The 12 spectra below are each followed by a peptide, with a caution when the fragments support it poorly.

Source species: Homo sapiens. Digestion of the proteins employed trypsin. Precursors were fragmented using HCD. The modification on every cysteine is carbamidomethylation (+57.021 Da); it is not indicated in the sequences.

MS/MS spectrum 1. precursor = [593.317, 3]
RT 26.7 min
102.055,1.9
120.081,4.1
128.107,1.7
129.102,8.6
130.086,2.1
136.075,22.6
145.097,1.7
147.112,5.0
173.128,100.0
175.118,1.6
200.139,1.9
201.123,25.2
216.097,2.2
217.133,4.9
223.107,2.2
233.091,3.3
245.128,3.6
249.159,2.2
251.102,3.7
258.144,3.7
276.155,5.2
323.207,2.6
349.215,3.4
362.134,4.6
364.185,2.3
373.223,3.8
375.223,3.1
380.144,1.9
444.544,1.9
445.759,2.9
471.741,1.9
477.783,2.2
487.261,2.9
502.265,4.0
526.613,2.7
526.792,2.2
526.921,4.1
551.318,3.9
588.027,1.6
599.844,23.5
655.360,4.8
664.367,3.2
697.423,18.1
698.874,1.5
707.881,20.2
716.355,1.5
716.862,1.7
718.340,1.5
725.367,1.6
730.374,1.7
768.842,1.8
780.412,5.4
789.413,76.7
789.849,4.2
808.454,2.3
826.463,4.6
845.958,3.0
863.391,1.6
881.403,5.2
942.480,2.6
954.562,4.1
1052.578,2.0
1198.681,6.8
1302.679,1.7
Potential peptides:
1) SLYSEPFKEPPKVEK, 99%
Modified residues: none
Formula: C83H128N18O25
Explained intensity: 88%
Protein's organism: Homo sapiens
Neutral mass: 1776.929 Da
Fragment matches:
mz,ion
147.112,y1+
276.155,y2+
375.223,y3+
697.423,y6+
349.215,y6++
826.463,y7+
954.562,y8+
477.783,y8++
551.318,y9++
1198.681,y10+
599.844,y10++
664.367,y11++
707.881,y12++
789.413,y13++
526.613,y13+++
845.958,y14++
201.123,b2+
364.185,b3+
129.102,y1-H2O+
130.086,y1-NH3+
258.144,y2-H2O+
808.454,y7-H2O+
655.360,y11-H2O++
698.874,y12-H2O++
780.412,y13-H2O++
173.128,a2+
217.133,int. PF-CO
223.107,int. YS-CO
233.091,int. YS-H2O
245.128,int. PF
251.102,int. YS
323.207,int. PPK
362.134,int. YSE-H2O
373.223,int. PFK
380.144,int. YSE
502.265,int. EPFK
102.055,immonium E
120.081,immonium F
136.075,immonium Y

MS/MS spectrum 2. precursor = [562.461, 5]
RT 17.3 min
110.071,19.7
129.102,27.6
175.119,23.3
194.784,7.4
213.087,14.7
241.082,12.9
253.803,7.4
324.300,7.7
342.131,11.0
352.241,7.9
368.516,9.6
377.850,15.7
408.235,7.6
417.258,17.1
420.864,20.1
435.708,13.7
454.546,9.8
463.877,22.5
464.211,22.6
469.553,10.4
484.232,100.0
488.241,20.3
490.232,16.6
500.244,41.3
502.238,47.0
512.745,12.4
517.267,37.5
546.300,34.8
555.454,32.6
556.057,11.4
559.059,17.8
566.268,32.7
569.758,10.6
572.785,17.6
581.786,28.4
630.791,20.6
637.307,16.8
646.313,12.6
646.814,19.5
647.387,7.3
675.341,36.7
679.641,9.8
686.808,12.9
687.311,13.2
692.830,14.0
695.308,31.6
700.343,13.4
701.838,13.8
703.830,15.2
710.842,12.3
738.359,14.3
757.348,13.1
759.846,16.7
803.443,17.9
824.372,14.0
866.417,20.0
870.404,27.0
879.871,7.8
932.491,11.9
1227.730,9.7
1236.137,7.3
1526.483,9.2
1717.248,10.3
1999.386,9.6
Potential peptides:
1) LRDDTHQHQEEQEETEKEENKR, 98%
Modified residues: none
Formula: C112H178N38O47
Explained intensity: 55%
Protein's organism: Homo sapiens
Neutral mass: 2807.269 Da
Fragment matches:
mz,ion
175.119,y1+
417.258,y3+
546.300,y4+
675.341,y5+
803.443,y6+
932.491,y7+
517.267,y8++
581.786,y9++
646.313,y10++
500.244,b4+
738.359,b6+
866.417,b7+
502.238,b8++
566.268,b9++
377.850,b9+++
630.791,b10++
420.864,b10+++
695.308,b11++
463.877,b11+++
572.785,y9-H2O++
637.307,y10-H2O++
701.838,y11-NH3++
686.808,b11-NH3++
879.871,b14-NH3++
559.059,parent-NH3^5
110.071,immonium H
464.211,b11+++ iso1
646.814,y10++ iso1
687.311,b11-NH3++ iso1

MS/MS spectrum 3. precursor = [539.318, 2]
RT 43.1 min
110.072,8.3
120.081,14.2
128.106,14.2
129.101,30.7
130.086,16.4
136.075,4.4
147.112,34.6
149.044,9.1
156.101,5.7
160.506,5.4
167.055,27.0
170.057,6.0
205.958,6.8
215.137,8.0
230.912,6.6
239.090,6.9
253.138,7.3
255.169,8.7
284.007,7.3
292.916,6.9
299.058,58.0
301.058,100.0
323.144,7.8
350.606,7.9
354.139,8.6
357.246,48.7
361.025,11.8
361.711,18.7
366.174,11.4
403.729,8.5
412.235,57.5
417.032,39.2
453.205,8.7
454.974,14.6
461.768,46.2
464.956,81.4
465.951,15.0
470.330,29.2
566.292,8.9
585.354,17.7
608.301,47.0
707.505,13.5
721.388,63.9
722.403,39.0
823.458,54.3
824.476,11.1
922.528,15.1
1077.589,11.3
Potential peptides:
1) [Acetyl]-IVTHDIPIK, 99%
Modified residues: acetylation on the N-terminus
Formula: C50H84N12O14
Explained intensity: 50%
Protein's organism: Homo sapiens
Neutral mass: 1076.621 Da
Fragment matches:
mz,ion
147.112,y1+
357.246,y3+
470.330,y4+
585.354,y5+
361.711,y6++
823.458,y7+
412.235,y7++
922.528,y8+
461.768,y8++
156.101,b1+
255.169,b2+
608.301,b5+
721.388,b6+
129.101,y1-H2O+
130.086,y1-NH3+
128.106,a1+
354.139,int. THD
366.174,int. HDI
453.205,int. VTHD
110.072,immonium H

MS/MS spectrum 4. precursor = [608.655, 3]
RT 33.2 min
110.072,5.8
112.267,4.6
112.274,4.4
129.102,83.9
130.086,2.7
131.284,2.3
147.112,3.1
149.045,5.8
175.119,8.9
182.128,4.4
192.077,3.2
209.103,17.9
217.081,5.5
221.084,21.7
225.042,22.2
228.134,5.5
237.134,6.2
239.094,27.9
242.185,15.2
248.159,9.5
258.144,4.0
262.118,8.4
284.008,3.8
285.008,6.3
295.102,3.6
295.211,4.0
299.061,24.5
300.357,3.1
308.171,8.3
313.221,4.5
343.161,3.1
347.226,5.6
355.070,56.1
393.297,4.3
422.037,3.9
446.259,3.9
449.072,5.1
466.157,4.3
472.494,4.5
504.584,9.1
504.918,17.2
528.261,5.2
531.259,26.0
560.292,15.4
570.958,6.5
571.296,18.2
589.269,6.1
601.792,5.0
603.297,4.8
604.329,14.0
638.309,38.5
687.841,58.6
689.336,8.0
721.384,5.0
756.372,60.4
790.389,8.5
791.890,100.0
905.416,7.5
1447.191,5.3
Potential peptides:
1) LKAHVVDRDTEAWQR, 99%
Modified residues: none
Formula: C79H126N26O24
Explained intensity: 50%
Protein's organism: Homo sapiens
Neutral mass: 1822.943 Da
Fragment matches:
mz,ion
175.119,y1+
560.292,y4+
689.336,y5+
790.389,y6+
905.416,y7+
531.259,y8++
638.309,y10++
687.841,y11++
756.372,y12++
504.584,y12+++
791.890,y13++
528.261,y13+++
570.958,y14+++
242.185,b2+
313.221,b3+
295.211,b3-H2O+
209.103,int. AH
217.081,int. DT
237.134,int. HV
308.171,int. AHV
110.072,immonium H

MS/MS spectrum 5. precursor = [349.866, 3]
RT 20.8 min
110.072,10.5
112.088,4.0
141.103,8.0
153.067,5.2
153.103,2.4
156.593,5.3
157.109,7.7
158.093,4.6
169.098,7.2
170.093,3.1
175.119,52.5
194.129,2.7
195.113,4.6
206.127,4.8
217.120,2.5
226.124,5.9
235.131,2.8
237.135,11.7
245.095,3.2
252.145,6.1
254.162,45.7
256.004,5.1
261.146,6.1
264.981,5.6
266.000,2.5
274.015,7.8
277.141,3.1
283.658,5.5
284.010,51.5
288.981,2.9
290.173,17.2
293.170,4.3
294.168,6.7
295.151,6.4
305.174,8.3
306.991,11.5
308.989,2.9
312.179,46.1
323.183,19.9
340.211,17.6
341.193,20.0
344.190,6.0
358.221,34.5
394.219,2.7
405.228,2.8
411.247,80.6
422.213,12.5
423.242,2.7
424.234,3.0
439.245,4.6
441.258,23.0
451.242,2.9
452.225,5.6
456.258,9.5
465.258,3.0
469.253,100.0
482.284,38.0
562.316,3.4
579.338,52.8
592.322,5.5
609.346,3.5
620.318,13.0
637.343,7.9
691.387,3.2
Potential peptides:
1) RPSQPAVHR, 99%
Modified residues: none
Formula: C44H74N18O12
Explained intensity: 73%
Protein's organism: Homo sapiens
Neutral mass: 1046.576 Da
Fragment matches:
mz,ion
175.119,y1+
312.179,y2+
156.593,y2++
411.247,y3+
206.127,y3++
482.284,y4+
579.338,y5+
290.173,y5++
254.162,b2+
341.193,b3+
469.253,b4+
235.131,b4++
283.658,b5++
637.343,b6+
157.109,y1-H2O+
158.093,y1-NH3+
294.168,y2-H2O+
295.151,y2-NH3+
394.219,y3-NH3+
465.258,y4-NH3+
562.316,y5-NH3+
237.135,b2-NH3+
323.183,b3-H2O+
451.242,b4-H2O+
452.225,b4-NH3+
226.124,b4-H2O++
620.318,b6-NH3+
441.258,a4+
609.346,a6+
344.190,parent-NH3+++
141.103,int. PA-CO
169.098,int. PA
405.228,int. PAVH
110.072,immonium H
112.088,immonium R-NH3

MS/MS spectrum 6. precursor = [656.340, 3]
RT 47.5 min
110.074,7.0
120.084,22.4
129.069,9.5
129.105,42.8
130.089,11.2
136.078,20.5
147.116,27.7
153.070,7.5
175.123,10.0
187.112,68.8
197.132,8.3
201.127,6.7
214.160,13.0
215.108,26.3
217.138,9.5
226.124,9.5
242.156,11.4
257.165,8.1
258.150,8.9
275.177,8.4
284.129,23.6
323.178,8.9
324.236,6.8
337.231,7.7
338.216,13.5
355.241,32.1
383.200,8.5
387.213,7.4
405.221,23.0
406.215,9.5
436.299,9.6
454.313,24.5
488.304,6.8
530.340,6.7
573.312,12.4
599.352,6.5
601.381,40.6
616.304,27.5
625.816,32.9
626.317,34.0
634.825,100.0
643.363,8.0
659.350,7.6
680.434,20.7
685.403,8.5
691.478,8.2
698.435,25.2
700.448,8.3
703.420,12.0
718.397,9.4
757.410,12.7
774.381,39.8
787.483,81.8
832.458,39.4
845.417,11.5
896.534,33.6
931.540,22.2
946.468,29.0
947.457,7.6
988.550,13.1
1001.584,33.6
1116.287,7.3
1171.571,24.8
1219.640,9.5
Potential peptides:
1) QILVPFPPQTAASPDEQK picked at isotope +1, 75%
2) QILVPFPPQ[Deamidated]TAASPDEQK, 10%
The 1 Da shift has two readings: isotope or deamidation.
Protein's organism: Homo sapiens
Neutral mass: 1965.998 Da (M+1 peak)
Fragment matches for the leading candidate:
mz,ion
147.116,y1+
275.177,y2+
616.304,y5+
774.381,y7+
845.417,y8+
946.468,y9+
1171.571,y11+
634.825,y12++
242.156,b2+
355.241,b3+
454.313,b4+
698.435,b6+
129.105,y1-H2O+
130.089,y1-NH3+
257.165,y2-H2O+
258.150,y2-NH3+
625.816,y12-H2O++
337.231,b3-H2O+
338.216,b3-NH3+
436.299,b4-H2O+
680.434,b6-H2O+
214.160,a2+
120.084,immonium F
626.317,y12-H2O++ iso1

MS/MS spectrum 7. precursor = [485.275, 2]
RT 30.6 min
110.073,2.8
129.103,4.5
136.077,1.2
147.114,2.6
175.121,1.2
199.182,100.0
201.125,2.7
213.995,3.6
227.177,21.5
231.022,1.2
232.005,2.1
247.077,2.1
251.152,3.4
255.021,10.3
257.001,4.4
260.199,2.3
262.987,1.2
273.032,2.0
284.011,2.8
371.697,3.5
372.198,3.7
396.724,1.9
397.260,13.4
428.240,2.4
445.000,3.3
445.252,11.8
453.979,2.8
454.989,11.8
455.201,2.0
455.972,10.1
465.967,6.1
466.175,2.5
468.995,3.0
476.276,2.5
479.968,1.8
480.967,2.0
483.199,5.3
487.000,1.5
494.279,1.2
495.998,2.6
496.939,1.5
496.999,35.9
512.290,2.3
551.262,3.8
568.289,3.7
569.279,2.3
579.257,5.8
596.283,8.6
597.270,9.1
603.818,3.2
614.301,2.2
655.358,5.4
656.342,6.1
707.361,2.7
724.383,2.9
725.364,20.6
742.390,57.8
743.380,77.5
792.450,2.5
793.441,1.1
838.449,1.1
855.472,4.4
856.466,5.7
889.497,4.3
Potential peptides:
1) LISGSN[Deamidated]HLK, 99%
Modified residues: deamidation on N6
Formula: C42H72N12O14
Explained intensity: 51%
Protein's organism: Homo sapiens
Neutral mass: 968.535 Da
Fragment matches:
mz,ion
147.114,y1+
260.199,y2+
397.260,y3+
512.290,y4+
656.342,y6+
743.380,y7+
372.198,y7++
856.466,y8+
227.177,b2+
129.103,y1-H2O+
494.279,y4-H2O+
725.364,y7-H2O+
838.449,y8-H2O+
199.182,a2+
476.276,parent-H2O++
201.125,int. IS
251.152,int. HL
110.073,immonium H

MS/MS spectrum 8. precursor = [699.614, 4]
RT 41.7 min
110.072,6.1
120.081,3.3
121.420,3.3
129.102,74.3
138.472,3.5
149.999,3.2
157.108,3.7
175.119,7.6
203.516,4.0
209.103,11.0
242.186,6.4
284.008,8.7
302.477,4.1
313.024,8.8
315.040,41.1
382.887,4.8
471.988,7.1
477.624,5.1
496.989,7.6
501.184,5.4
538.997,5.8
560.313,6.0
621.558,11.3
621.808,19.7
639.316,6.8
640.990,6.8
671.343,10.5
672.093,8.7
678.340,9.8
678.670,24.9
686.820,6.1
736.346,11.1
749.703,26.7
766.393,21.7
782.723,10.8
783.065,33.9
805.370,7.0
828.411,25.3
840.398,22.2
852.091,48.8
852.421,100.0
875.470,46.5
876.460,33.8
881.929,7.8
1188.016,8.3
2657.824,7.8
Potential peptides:
1) LKAHVVDRDTEAWQRDPAFSGLQR, 90%
Modified residues: none
Formula: C122H191N39O37
Explained intensity: 51%
Protein's organism: Homo sapiens
Neutral mass: 2794.427 Da
Fragment matches:
mz,ion
175.119,y1+
560.313,y5+
875.470,y8+
766.393,y13++
678.340,y17+++
749.703,y19+++
782.723,y20+++
828.411,y21+++
621.558,y21++++
852.091,y22+++
639.316,y22++++
671.343,y23++++
242.186,b2+
640.990,b16+++
157.108,y1-H2O+
110.072,immonium H
120.081,immonium F
621.808,y21++++ iso1
852.421,y22+++ iso1

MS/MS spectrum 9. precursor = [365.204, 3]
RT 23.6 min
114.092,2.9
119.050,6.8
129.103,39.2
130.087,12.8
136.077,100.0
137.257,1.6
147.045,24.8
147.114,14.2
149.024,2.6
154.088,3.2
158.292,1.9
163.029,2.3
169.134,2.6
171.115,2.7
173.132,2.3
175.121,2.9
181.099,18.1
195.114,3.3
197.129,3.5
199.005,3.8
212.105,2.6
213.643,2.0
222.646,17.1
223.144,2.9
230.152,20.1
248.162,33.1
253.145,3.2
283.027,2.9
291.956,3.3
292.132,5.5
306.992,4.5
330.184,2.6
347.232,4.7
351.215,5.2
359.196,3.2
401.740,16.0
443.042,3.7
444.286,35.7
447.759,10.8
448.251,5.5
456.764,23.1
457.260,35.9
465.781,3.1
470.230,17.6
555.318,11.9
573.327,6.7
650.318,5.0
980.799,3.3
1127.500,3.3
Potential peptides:
1) YQTKEPVTK, 99%
Modified residues: none
Formula: C49H80N12O16
Explained intensity: 73%
Protein's organism: Homo sapiens
Neutral mass: 1092.590 Da
Fragment matches:
mz,ion
147.114,y1+
248.162,y2+
347.232,y3+
444.286,y4+
222.646,y4++
573.327,y5+
351.215,y6++
401.740,y7++
292.132,b2+
650.318,b5+
129.103,y1-H2O+
130.087,y1-NH3+
230.152,y2-H2O+
213.643,y4-H2O++
555.318,y5-H2O+
456.764,y8-H2O++
457.260,y8-NH3++
359.196,parent-H2O+++
169.134,int. PV-CO
197.129,int. PV
136.077,immonium Y

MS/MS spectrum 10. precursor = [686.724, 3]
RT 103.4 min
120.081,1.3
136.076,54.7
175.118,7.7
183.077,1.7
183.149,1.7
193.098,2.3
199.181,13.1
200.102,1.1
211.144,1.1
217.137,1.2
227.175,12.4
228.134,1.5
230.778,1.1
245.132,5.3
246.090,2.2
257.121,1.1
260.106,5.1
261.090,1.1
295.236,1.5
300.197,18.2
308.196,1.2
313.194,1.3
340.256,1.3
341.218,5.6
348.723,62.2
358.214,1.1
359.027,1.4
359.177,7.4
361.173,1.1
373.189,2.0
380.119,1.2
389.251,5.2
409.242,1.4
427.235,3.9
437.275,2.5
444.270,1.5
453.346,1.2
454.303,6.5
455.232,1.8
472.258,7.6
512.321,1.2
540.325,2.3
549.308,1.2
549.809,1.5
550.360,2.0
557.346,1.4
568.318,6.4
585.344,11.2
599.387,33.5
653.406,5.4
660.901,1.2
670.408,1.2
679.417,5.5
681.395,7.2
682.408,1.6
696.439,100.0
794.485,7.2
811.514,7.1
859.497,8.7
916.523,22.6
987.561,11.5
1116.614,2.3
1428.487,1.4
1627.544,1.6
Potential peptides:
1) LLMNLILMQ[Deamidated]AGYPPITIR, 75%
2) LLMNLILMQAGYPPITIR picked at isotope +1, 20%
The 1 Da shift has two readings: isotope or deamidation.
Protein's organism: Homo sapiens
Neutral mass: 2057.150 Da
Fragment matches for the leading candidate:
mz,ion
175.118,y1+
389.251,y3+
599.387,y5+
300.197,y5++
696.439,y6+
348.723,y6++
859.497,y7+
916.523,y8+
987.561,y9+
227.175,b2+
358.214,b3+
472.258,b4+
585.344,b5+
811.514,b7+
679.417,y6-NH3+
455.232,b4-NH3+
568.318,b5-NH3+
681.395,b6-NH3+
794.485,b7-NH3+
199.181,a2+
557.346,a5+
183.149,int. PI-CO
211.144,int. PI
217.137,int. LM-CO
228.134,int. NL
245.132,int. LM
246.090,int. MN
261.090,int. MQ[Deamidated]
308.196,int. PPI
341.218,int. NLI
409.242,int. PPIT
454.303,int. NLIL
136.076,immonium Y

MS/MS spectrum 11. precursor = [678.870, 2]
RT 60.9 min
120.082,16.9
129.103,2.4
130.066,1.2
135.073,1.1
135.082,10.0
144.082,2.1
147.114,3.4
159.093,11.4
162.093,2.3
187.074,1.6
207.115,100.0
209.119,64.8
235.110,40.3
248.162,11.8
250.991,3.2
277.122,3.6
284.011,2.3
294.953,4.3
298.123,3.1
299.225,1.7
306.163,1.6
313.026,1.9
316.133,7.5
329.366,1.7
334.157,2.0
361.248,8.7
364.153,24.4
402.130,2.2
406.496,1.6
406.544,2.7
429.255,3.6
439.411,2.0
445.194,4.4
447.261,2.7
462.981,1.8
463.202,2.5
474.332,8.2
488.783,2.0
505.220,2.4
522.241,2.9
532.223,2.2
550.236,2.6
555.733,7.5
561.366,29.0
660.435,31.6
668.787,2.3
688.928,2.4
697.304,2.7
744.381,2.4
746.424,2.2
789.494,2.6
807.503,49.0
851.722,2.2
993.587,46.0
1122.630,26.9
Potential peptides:
1) SFEWFVSLLTK, 99%
Modified residues: none
Formula: C67H97N13O17
Explained intensity: 77%
Protein's organism: Homo sapiens
Neutral mass: 1355.725 Da
Fragment matches:
mz,ion
147.114,y1+
248.162,y2+
361.248,y3+
474.332,y4+
561.366,y5+
660.435,y6+
807.503,y7+
993.587,y8+
1122.630,y9+
235.110,b2+
364.153,b3+
550.236,b4+
697.304,b5+
129.103,y1-H2O+
789.494,y7-H2O+
488.783,y8-NH3++
532.223,b4-H2O+
207.115,a2+
522.241,a4+
277.122,int. FE
298.123,int. EW-H2O
306.163,int. WF-CO
316.133,int. EW
334.157,int. WF
445.194,int. FEW-H2O
447.261,int. FVSL
463.202,int. FEW
120.082,immonium F
159.093,immonium W

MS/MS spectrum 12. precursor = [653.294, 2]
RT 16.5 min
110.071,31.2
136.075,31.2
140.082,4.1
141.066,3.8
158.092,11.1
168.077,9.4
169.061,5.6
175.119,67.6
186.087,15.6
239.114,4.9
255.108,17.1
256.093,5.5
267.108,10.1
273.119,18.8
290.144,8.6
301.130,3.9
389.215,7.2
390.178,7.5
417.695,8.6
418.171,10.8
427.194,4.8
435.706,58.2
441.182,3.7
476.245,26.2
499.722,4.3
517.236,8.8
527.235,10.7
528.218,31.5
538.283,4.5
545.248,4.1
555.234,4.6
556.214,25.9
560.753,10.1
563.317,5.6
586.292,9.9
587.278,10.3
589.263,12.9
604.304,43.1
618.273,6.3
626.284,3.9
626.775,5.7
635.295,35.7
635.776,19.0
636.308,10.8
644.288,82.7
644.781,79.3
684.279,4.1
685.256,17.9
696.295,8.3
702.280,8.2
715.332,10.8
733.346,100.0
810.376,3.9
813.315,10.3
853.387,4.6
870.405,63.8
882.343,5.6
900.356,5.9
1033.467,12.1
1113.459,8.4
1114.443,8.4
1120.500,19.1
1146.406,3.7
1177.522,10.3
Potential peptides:
1) QGSYHEQSVDR, 99%
Modified residues: none
Formula: C53H80N18O21
Explained intensity: 82%
Protein's organism: Homo sapiens
Neutral mass: 1304.573 Da
Fragment matches:
mz,ion
175.119,y1+
290.144,y2+
389.215,y3+
476.245,y4+
604.304,y5+
733.346,y6+
870.405,y7+
435.706,y7++
1033.467,y8+
517.236,y8++
1120.500,y9+
560.753,y9++
1177.522,y10+
589.263,y10++
186.087,b2+
273.119,b3+
702.280,b6+
586.292,y5-H2O+
587.278,y5-NH3+
715.332,y6-H2O+
427.194,y7-NH3++
168.077,b2-H2O+
169.061,b2-NH3+
255.108,b3-H2O+
256.093,b3-NH3+
418.171,b4-H2O+
555.234,b5-H2O+
556.214,b5-NH3+
685.256,b6-NH3+
813.315,b7-NH3+
499.722,b9-H2O++
1113.459,b10-H2O+
1114.443,b10-NH3+
158.092,a2+
644.288,parent-H2O++
644.781,parent-NH3++
239.114,int. HE-CO
267.108,int. HE
301.130,int. YH
110.071,immonium H
136.075,immonium Y